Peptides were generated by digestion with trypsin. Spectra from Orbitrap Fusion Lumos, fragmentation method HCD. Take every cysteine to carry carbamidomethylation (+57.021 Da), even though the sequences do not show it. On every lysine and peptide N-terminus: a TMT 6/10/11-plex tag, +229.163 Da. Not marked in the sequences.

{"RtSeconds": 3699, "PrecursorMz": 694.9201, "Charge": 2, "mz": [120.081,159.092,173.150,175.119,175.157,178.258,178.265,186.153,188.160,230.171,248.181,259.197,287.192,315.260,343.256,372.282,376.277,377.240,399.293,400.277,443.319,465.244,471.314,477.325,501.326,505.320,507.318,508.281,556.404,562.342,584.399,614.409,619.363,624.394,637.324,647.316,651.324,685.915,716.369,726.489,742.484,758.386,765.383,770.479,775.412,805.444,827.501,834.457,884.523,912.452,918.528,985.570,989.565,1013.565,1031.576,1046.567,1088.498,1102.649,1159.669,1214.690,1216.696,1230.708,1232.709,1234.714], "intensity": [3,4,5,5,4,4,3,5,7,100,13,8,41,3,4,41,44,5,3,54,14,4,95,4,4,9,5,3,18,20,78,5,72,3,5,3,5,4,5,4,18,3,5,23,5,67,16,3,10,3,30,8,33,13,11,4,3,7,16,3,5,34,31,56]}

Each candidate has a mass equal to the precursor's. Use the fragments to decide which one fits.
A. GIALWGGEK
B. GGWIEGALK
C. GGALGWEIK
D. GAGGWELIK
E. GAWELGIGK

Answer: A
b and y ions matched to peaks: 16 for A, 4 for B, 4 for C, 4 for D and 4 for E.

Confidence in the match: confident
Marked peaks: whole tag (230.171), b3 (471.314), b4 (584.399), y4 (619.363), y5 (805.444), b2 (400.277), y1 (376.277), a2 (372.282), b1 (287.192), y7 (989.565), y6 (918.528), b5 (770.479), y3 (562.342), a4 (556.404), a5 (742.484), b6 (827.501), a3 (443.319), b8 (1013.565), b7 (884.523), y2 (505.320), a1 (259.197), a8 (985.570), y8 (1102.649), immonium W (159.092), p-H2O(2+) (685.915)